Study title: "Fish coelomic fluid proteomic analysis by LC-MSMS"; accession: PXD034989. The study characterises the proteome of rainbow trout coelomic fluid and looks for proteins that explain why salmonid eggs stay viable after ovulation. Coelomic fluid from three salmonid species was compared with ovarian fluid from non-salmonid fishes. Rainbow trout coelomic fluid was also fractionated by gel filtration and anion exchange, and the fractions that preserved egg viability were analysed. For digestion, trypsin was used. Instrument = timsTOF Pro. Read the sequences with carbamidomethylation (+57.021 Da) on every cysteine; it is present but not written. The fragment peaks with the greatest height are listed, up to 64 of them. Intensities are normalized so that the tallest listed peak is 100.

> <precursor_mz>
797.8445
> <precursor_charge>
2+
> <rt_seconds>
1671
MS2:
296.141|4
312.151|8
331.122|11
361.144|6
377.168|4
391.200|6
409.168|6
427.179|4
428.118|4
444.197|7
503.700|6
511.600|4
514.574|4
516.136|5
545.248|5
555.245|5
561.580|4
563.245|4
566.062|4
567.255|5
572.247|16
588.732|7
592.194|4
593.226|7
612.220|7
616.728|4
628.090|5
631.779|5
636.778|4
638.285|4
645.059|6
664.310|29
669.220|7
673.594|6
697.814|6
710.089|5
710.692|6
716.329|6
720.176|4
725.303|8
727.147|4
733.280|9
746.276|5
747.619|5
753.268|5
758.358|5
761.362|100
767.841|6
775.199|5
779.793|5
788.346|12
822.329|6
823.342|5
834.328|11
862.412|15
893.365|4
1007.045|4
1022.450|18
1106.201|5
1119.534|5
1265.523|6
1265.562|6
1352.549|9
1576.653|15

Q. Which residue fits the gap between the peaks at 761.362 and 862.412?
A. Spacing 101.050 -> threonine (T), residue mass 101.048.

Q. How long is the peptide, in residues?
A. Peptide length = 13 residues.

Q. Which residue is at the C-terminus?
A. K, lysine.

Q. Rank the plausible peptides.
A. EISDQCTPPPCYK, 0.99

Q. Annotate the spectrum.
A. b3-H2O = 312.151; internal SDQ = 331.122; b4-H2O = 427.179; b5-H2O = 555.245; y4 = 567.255; y5 = 664.310; b6 = 733.280; y6 = 761.362; b7 = 834.328; y7 = 862.412; y8 = 1022.450; y10 = 1265.523; y11 = 1352.549